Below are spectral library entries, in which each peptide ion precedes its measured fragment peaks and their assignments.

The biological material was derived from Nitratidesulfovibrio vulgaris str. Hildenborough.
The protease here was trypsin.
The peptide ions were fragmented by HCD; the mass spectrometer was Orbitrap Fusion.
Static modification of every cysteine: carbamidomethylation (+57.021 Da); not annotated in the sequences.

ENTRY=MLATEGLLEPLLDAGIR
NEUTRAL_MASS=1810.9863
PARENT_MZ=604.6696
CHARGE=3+
(102.055, 8.0) (immonium E)
(104.346, 3.6)
(104.404, 4.2)
(104.408, 3.2)
(104.443, 4.9)
(109.893, 3.8)
(109.903, 3.7)
(109.906, 4.3)
(109.967, 3.4)
(109.973, 5.0)
(109.977, 4.4)
(110.016, 4.3)
(115.909, 3.9)
(115.923, 3.6)
(115.939, 3.4)
(115.994, 3.5)
(116.000, 5.0)
(116.004, 3.4)
(116.028, 3.5)
(116.049, 3.4)
(120.081, 7.6)
(121.644, 3.4)
(122.453, 4.3)
(122.457, 3.2)
(122.524, 3.2)
(122.530, 3.8)
(122.536, 5.2)
(122.540, 3.6)
(122.602, 4.0)
(122.621, 4.4)
(129.103, 4.2)
(129.550, 4.8)
(129.555, 4.9)
(129.628, 3.5)
(129.640, 5.2)
(137.282, 5.9)
(137.312, 4.3)
(137.367, 3.9)
(137.380, 4.2)
(143.119, 4.0)
(145.728, 6.3)
(145.829, 4.9)
(155.096, 6.0)
(165.251, 4.2)
(165.260, 6.4)
(173.473, 20.6)
(173.482, 79.2)
(175.120, 5.6) (y1)
(176.455, 4.6)
(176.464, 4.2)
(183.150, 20.7)
(188.762, 4.9)
(202.418, 4.7)
(202.524, 4.0)
(202.630, 5.3)
(202.849, 3.9)
(211.145, 8.5)
(217.138, 15.7) (a2)
(217.754, 5.3)
(217.863, 4.5)
(217.874, 4.4)
(234.830, 4.9)
(243.134, 5.0)
(245.132, 7.1) (b2)
(254.114, 4.4)
(254.129, 4.8)
(275.788, 4.3)
(300.013, 5.0)
(300.269, 4.4)
(300.304, 4.2)
(324.324, 4.2)
(328.177, 4.5)
(345.225, 7.0) (y3)
(359.744, 4.6)
(360.163, 5.2)
(360.189, 5.4)
(360.235, 5.3)
(415.014, 4.2)
(416.263, 35.8) (y4)
(427.761, 25.1) (y8++)
(440.018, 5.7)
(445.296, 4.5)
(516.504, 4.4)
(531.290, 27.7) (y5)
(540.222, 5.2)
(540.266, 5.0)
(585.328, 5.7)
(644.376, 51.0) (y6)
(679.490, 5.0)
(698.356, 16.6) (b7-H2O)
(716.367, 15.0) (b7)
(757.461, 17.2) (y7)
(797.466, 4.8)
(809.993, 4.9)
(811.440, 4.6) (b8-H2O)
(854.513, 100.0) (y8)
(871.491, 4.8)
(1044.780, 5.4)
(1069.420, 4.7)
(1096.643, 6.1) (y10)
P(correct): 99%

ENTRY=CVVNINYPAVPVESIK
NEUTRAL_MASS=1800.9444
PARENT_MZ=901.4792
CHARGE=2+
(104.601, 4.9)
(104.628, 4.1)
(104.661, 5.2)
(110.211, 3.8)
(110.216, 4.6)
(110.242, 4.6)
(116.216, 4.6)
(116.253, 5.2)
(116.280, 4.3)
(116.286, 5.6)
(122.760, 3.8)
(122.766, 4.1)
(122.830, 4.0)
(122.836, 5.1)
(129.835, 3.8)
(129.873, 4.2)
(129.879, 4.1)
(129.916, 4.3)
(129.956, 5.7)
(137.713, 5.8)
(155.344, 4.2)
(155.364, 5.5)
(155.419, 4.0)
(155.430, 3.9)
(155.462, 7.2)
(155.473, 4.1)
(165.607, 3.8)
(165.654, 7.2)
(173.477, 39.5)
(173.486, 8.4)
(176.881, 4.2)
(176.894, 4.7)
(176.942, 4.2)
(189.168, 4.8)
(189.178, 5.2)
(203.000, 5.4)
(203.065, 4.6)
(214.120, 5.5)
(232.112, 40.6) (a2)
(233.129, 40.8)
(254.531, 5.9)
(254.549, 3.8)
(254.631, 5.3)
(254.698, 4.1)
(260.107, 45.3) (b2)
(261.125, 30.6)
(275.023, 4.1)
(276.287, 5.8)
(276.330, 3.7)
(276.413, 3.9)
(308.182, 3.7)
(326.172, 4.4) (internal-PVE)
(332.162, 18.6) (internal-YPA)
(334.140, 3.9)
(342.179, 4.3) (internal-NIN)
(359.175, 20.7) (b3)
(360.840, 4.0)
(360.906, 3.8)
(360.937, 4.2)
(397.928, 4.6)
(405.179, 3.8)
(413.203, 5.0) (internal-PVES)
(440.915, 3.8)
(447.188, 37.1)
(456.804, 4.2)
(473.219, 26.5) (b4)
(476.274, 4.2) (y4)
(505.242, 4.9) (internal-NINY)
(508.280, 4.6)
(541.287, 4.3)
(566.265, 16.0)
(569.276, 4.9) (b5-NH3)
(586.306, 14.5) (b5)
(595.264, 7.9)
(621.718, 4.9)
(623.900, 4.3)
(637.303, 6.8)
(638.305, 7.7)
(665.297, 6.1)
(672.395, 91.7) (y6)
(863.405, 4.9) (b7)
(939.554, 100.0) (y9)
(1071.511, 46.3)
(1072.512, 76.9)
(1102.620, 22.0) (y10)
(1135.510, 27.2)
(1136.516, 38.3)
(1141.753, 3.9)
(1142.551, 7.4)
(1143.551, 17.6)
(1207.549, 12.1)
(1216.661, 40.1) (y11)
(1253.290, 4.4)
(1288.326, 4.5)
(1291.637, 4.5)
(1329.742, 7.2) (y12)
(1354.613, 6.5)
(1405.658, 5.2)
(1443.786, 15.3) (y13)
(1470.638, 5.5)
P(correct): 99%

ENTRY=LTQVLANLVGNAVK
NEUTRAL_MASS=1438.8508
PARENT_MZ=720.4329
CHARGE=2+
(101.071, 9.7) (immonium Q)
(105.061, 6.2)
(105.100, 5.4)
(105.132, 5.7)
(110.663, 6.4)
(110.667, 5.5)
(110.705, 6.1)
(110.717, 5.6)
(116.709, 6.0)
(116.725, 5.5)
(116.743, 6.2)
(116.771, 7.8)
(116.817, 6.0)
(123.343, 6.5)
(130.493, 8.2)
(130.538, 7.7)
(130.545, 7.4)
(138.237, 6.9)
(138.283, 6.5)
(138.313, 7.1)
(146.735, 6.6)
(146.784, 7.4)
(146.799, 6.7)
(146.846, 6.3)
(156.081, 8.8)
(156.103, 6.0)
(156.161, 5.7)
(156.171, 6.4)
(156.228, 5.8)
(166.313, 5.5)
(166.321, 6.8)
(166.347, 5.6)
(166.403, 9.5)
(173.480, 100.0)
(176.368, 5.0)
(177.547, 6.5)
(177.604, 7.2)
(177.685, 8.7)
(185.602, 6.2)
(190.055, 5.7)
(190.065, 8.2)
(190.173, 5.2)
(191.594, 5.6)
(200.140, 7.7)
(203.862, 5.7)
(203.873, 7.3)
(203.884, 5.9)
(203.897, 6.0)
(203.972, 7.4)
(203.985, 7.0)
(204.005, 5.9)
(207.299, 5.3)
(219.190, 7.1)
(219.366, 6.8)
(223.917, 5.7)
(228.135, 6.8)
(235.978, 7.2)
(236.226, 6.6)
(236.446, 7.3)
(236.573, 6.2)
(255.646, 6.9)
(255.834, 6.4)
(255.884, 8.1)
(277.799, 7.8)
(302.030, 7.2)
(302.136, 9.6)
(302.155, 6.5)
(303.149, 10.3)
(317.219, 7.2) (y3)
(325.188, 29.0) (b3-H2O)
(330.276, 7.0)
(330.298, 6.9)
(330.361, 8.1)
(343.198, 10.3) (b3)
(362.337, 6.7)
(362.582, 5.5)
(398.854, 6.3)
(399.817, 6.9)
(430.213, 6.4)
(467.536, 6.7)
(488.285, 14.0) (y5)
(494.640, 8.5)
(587.355, 9.8) (y6)
(593.639, 7.0)
(604.364, 9.3)
(624.304, 10.3)
(624.553, 6.6)
(800.886, 6.3)
(814.480, 23.4) (y8)
(835.488, 7.5)
(885.518, 48.9) (y9)
(897.503, 8.2)
(945.906, 7.2)
(950.706, 6.3)
(998.602, 54.6) (y10)
(1034.568, 6.7)
(1038.189, 6.4)
(1097.669, 23.5) (y11)
(1307.744, 7.4)
(1444.663, 7.0)
P(correct): 99%

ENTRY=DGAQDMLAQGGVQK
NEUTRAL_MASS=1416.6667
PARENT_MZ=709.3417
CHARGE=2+
(101.071, 7.1) (immonium Q)
(104.798, 4.9)
(104.813, 7.3)
(104.818, 5.2)
(104.840, 5.5)
(104.911, 5.3)
(116.447, 5.7)
(116.515, 4.7)
(116.520, 4.6)
(116.566, 6.0)
(122.976, 5.1)
(123.006, 4.6)
(130.086, 6.1) (y1-NH3)
(130.103, 5.8)
(130.137, 6.0)
(130.169, 5.2)
(130.194, 4.6)
(133.044, 6.2)
(136.076, 24.0)
(137.868, 5.2)
(137.899, 4.7)
(137.962, 5.4)
(143.082, 23.3)
(146.452, 6.1)
(147.862, 10.0)
(147.868, 28.9)
(147.872, 37.3)
(147.879, 67.5)
(147.884, 22.5)
(147.889, 24.5)
(155.726, 5.5)
(165.836, 5.0)
(165.875, 4.9)
(165.930, 5.1)
(169.062, 4.8)
(171.077, 31.3)
(171.756, 5.0)
(173.056, 31.4) (b2)
(173.468, 5.4)
(173.476, 9.5)
(175.120, 8.8)
(177.075, 5.9)
(177.210, 5.1)
(188.104, 7.4)
(189.529, 6.0)
(189.744, 4.9)
(198.088, 42.0)
(199.072, 8.4)
(200.104, 5.9)
(203.264, 5.3)
(216.099, 29.5) (a3)
(226.083, 5.5) (b3-H2O)
(235.802, 5.2)
(235.906, 4.8)
(244.094, 44.6) (b3)
(255.004, 5.2)
(255.110, 5.5)
(257.162, 7.7) (y2-H2O)
(258.146, 6.0) (y2-NH3)
(275.173, 9.4) (y2)
(276.857, 5.1)
(276.875, 7.7)
(293.403, 4.7)
(301.415, 4.7)
(315.131, 6.3) (internal-AQD)
(316.131, 7.1)
(329.270, 5.4)
(361.152, 32.0)
(361.335, 6.3)
(361.639, 4.6)
(372.152, 5.5) (b4)
(379.163, 5.6)
(383.381, 5.8)
(391.195, 10.6)
(431.264, 8.5) (y4)
(452.141, 5.8)
(487.181, 21.1) (b5)
(488.285, 48.2) (y5)
(490.263, 6.9)
(498.094, 6.4)
(547.176, 6.4)
(561.302, 34.7)
(577.908, 5.1)
(578.794, 19.1) (y11-H2O++)
(599.318, 10.1) (y6-NH3)
(616.345, 33.5) (y6)
(670.358, 9.8) (y7-NH3)
(676.330, 23.1)
(687.382, 100.0) (y7)
(800.465, 65.2) (y8)
(807.371, 36.5)
(931.507, 36.2) (y9)
(967.402, 60.1)
(1038.441, 67.5)
(1046.533, 73.7) (y10)
(1157.566, 9.4) (y11-NH3)
(1174.597, 7.8) (y11)
(1201.504, 40.3)
(1202.507, 44.8)
(1235.692, 6.1)
P(correct): 99%

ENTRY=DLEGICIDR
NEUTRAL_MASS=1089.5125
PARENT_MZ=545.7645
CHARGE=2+
(101.287, 2.3)
(102.055, 3.2) (immonium E)
(105.009, 3.2)
(105.041, 3.3)
(105.059, 4.1)
(105.063, 4.0)
(105.070, 4.1)
(105.082, 3.2)
(105.140, 2.6)
(108.711, 2.5)
(110.607, 4.1)
(110.662, 5.4)
(110.665, 3.4)
(110.672, 4.2)
(116.724, 5.8)
(116.729, 3.8)
(116.750, 4.1)
(120.081, 6.1)
(123.298, 8.0)
(123.303, 5.3)
(123.312, 4.3)
(123.495, 3.9)
(130.426, 5.0)
(130.444, 5.5)
(130.459, 5.0)
(138.230, 5.3)
(138.247, 6.3)
(146.734, 4.1)
(146.741, 4.0)
(146.772, 4.8)
(155.997, 5.3)
(156.040, 4.4)
(156.047, 5.4)
(156.068, 4.8)
(156.081, 4.0)
(166.242, 3.7)
(166.287, 4.9)
(166.314, 4.8)
(173.473, 22.3)
(173.483, 47.8)
(175.120, 23.7) (y1)
(177.517, 4.0)
(177.557, 3.8)
(177.573, 5.7)
(177.587, 4.8)
(177.596, 3.9)
(183.114, 5.6)
(186.124, 14.1)
(187.108, 22.0)
(189.835, 4.1)
(190.013, 6.2)
(190.221, 4.1)
(201.124, 100.0) (a2)
(203.538, 4.3)
(203.815, 4.1)
(205.071, 3.8)
(211.530, 3.8)
(215.103, 6.4)
(219.151, 4.5)
(219.228, 3.6)
(219.259, 4.4)
(229.119, 22.5) (b2)
(236.417, 3.9)
(255.519, 4.2)
(255.662, 4.9)
(277.463, 4.5)
(277.509, 4.2)
(290.149, 4.7) (y2)
(302.115, 4.1)
(302.755, 4.4)
(304.078, 3.5)
(330.138, 4.0)
(330.208, 5.1)
(330.426, 4.2)
(362.268, 4.8)
(362.290, 4.9)
(362.407, 5.4)
(381.285, 3.9)
(399.423, 3.8)
(399.518, 3.8)
(403.232, 14.7) (y3)
(415.185, 3.6) (b4)
(493.107, 4.1)
(494.095, 3.9)
(563.263, 46.1) (y4)
(624.690, 4.1)
(675.403, 4.3)
(710.046, 4.9)
(725.059, 4.6)
(733.371, 59.1) (y6)
(776.450, 6.7)
(862.410, 52.9) (y7)
(876.530, 7.2)
(878.474, 6.9)
P(correct): 99%